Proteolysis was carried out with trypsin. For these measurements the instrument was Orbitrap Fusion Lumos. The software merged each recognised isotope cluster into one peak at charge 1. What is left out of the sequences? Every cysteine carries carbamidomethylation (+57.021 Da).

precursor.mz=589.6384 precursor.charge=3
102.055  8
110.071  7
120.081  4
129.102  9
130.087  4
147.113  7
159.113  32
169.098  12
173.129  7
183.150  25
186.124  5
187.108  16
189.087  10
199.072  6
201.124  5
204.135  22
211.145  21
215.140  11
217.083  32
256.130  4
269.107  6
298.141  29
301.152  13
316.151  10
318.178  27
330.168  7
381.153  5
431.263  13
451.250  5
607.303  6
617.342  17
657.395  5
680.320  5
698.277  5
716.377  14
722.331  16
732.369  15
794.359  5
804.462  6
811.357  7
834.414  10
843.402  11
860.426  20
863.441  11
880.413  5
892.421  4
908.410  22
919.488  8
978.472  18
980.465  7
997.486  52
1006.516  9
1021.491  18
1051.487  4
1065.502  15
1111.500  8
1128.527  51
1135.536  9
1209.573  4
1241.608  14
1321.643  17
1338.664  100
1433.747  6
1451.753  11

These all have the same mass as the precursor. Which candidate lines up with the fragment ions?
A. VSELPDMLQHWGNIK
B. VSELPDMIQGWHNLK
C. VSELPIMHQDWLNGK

Candidate C. How many b and y ions match? 9 for A, 7 for B and 15 for C.

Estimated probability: 0.90
Fragment assignments:
| m/z | ion |
|---|---|
| 102.055 | Imm-E |
| 110.071 | Imm-H |
| 129.102 | y(1)-H2O |
| 130.087 | y(1)-NH3 |
| 147.113 | y(1) |
| 159.113 | a(2) |
| 169.098 | b(2)-H2O |
| 183.150 | int(LP-CO) |
| 186.124 | y(2)-H2O |
| 187.108 | b(2) |
| 189.087 | int(SE-CO) |
| 199.072 | int(SE-H2O) |
| 204.135 | y(2) |
| 211.145 | int(LP) |
| 217.083 | int(SE) |
| 269.107 | int(MH) |
| 298.141 | b(3)-H2O |
| 301.152 | y(3)-NH3 |
| 316.151 | b(3) |
| 318.178 | y(3) |
| 330.168 | int(SEL) |
| 381.153 | int(HQD) |
| 431.263 | y(4) |
| 607.303 | int(PIMHQ) |
| 617.342 | y(5) |
| 722.331 | int(PIMHQD) |
| 732.369 | y(6) |
| 834.414 | y(14)^2+ |
| 843.402 | y(7)-NH3 |
| 860.426 | y(7) |
| 980.465 | y(8)-NH3 |
| 997.486 | y(8) |
| 1111.500 | y(9)-NH3 |
| 1128.527 | y(9) |
| 1241.608 | y(10) |
| 1321.643 | y(11)-NH3 |
| 1338.664 | y(11) |
| 1433.747 | y(12)-H2O |
| 1451.753 | y(12) |